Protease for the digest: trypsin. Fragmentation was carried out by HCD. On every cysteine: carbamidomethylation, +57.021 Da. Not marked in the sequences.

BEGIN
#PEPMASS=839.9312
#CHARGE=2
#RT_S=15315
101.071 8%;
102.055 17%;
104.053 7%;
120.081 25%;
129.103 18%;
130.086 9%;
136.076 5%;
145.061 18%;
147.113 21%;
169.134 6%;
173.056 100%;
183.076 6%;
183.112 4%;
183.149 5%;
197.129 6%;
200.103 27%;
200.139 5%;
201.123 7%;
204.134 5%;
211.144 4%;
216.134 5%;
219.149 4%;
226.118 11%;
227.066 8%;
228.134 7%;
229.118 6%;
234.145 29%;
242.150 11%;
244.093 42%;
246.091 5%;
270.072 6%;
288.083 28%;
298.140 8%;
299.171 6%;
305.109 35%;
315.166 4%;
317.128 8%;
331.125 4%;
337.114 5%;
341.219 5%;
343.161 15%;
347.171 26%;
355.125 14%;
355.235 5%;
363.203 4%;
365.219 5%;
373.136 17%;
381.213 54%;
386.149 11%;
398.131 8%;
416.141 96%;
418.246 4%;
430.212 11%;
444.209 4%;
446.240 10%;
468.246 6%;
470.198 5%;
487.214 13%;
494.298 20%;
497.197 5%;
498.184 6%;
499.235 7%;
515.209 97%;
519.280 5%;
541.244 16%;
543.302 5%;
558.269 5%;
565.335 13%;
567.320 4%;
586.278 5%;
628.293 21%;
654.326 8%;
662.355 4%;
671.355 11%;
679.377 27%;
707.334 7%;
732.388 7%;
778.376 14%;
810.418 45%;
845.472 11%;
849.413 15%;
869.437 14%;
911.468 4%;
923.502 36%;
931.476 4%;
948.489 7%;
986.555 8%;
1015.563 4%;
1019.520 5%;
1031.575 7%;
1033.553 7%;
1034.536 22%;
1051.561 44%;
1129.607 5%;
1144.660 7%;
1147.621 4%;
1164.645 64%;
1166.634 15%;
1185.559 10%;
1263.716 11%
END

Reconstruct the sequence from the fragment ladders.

Precursor: m/z 839.9312; charge: 2+; neutral mass: 1677.848 Da.

Series: y; read from: C-terminus; start: water plus a proton (19.018):
y1 147.113: +128.095 = K
y2 234.145: +87.032 = S
y3 381.213: +147.068 = F
y4 494.298: +113.085 = L/I
y5 565.335: +71.037 = A
y6 679.377: +114.042 = N
y7 810.418: +131.041 = M
y8 923.502: +113.084 = L/I
y9 1051.561: +128.059 = Q
y10 1164.645: +113.084 = L/I
y11 1263.716: +99.071 = V
From the last y ion up to MH+: 415.14 = a stretch of undetermined residues

In the b series, reading runs from the N-terminus and begins at a proton (1.007):
b? 173.056: +172.049 = perhaps D + G (order unknown)
b? 288.083: +115.027 = D
b? 416.141: +128.058 = Q
b? 515.209: +99.068 = V
b? 628.293: +113.084 = L/I
b? 869.437: +241.144 = perhaps L/I + Q (order unknown)
b? 1185.559: +316.122 = perhaps C(+57.02) + R (order unknown)

So far the sequence reads <172.049>DQVLQLMNALFSK, with masses in place of the unread parts. L is written for L/I.

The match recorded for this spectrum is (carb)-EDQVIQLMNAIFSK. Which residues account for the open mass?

Gap 172.049 -> (carb)-E (172.048)
Its calculated mass is 1677.840 Da, and the precursor gives 1677.848.

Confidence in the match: almost certain
Peak assignments: 101.07 immonium Q, 102.06 immonium E, 104.05 immonium M, 120.08 immonium F, 129.10 y1-H2O, 130.09 y1-NH3, 145.06 a1, 147.11 y1, 173.06 b1, 200.14 internal-QV-CO, 216.13 y2-H2O, 228.13 internal-QV, 234.15 y2, 242.15 internal-IQ, 244.09 internal-DQ, 246.09 internal-MN, 270.07 b2-H2O, 288.08 b2, 299.17 internal-NAI, 317.13 internal-MNA, 341.22 internal-QVI, 343.16 internal-DQV, 355.24 internal-IQL, 363.20 y3-H2O, 381.21 y3, 398.13 b3-H2O, 416.14 b3, 430.21 internal-LMNA, 446.24 internal-NAIF, 487.21 a4, 494.30 y4, 497.20 b4-H2O, 498.18 b4-NH3, 515.21 b4, 565.34 y5, 628.29 b5, 662.36 y6-NH3, 679.38 y6, 810.42 y7, 869.44 b7, 923.50 y8, 1033.55 y9-H2O, 1034.54 y9-NH3, 1051.56 y9, 1147.62 y10-NH3, 1164.65 y10, 1185.56 b10, 1263.72 y11